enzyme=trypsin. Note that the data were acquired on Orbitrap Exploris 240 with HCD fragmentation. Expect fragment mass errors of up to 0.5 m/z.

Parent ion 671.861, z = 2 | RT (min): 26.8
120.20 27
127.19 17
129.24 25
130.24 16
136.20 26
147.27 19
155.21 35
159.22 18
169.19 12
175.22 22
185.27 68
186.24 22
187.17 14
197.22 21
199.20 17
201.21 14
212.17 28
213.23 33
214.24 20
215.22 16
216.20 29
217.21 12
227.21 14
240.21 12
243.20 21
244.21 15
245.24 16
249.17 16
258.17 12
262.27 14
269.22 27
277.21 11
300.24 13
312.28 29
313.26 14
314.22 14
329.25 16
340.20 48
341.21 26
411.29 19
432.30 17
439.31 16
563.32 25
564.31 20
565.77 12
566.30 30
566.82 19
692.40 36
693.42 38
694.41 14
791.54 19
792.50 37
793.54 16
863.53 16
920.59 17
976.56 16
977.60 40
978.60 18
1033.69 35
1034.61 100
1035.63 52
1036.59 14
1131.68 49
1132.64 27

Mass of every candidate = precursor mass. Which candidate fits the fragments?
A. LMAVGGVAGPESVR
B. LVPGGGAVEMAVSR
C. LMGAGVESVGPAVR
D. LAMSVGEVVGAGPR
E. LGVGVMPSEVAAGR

Best fit: B

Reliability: high, 99%
Explained peaks:
175.22 → y1
185.27 → a2
213.23 → b2
262.27 → y2
432.30 → y4
563.32 → y5
692.40 → y6
791.54 → y7
976.56 → y10
1033.69 → y11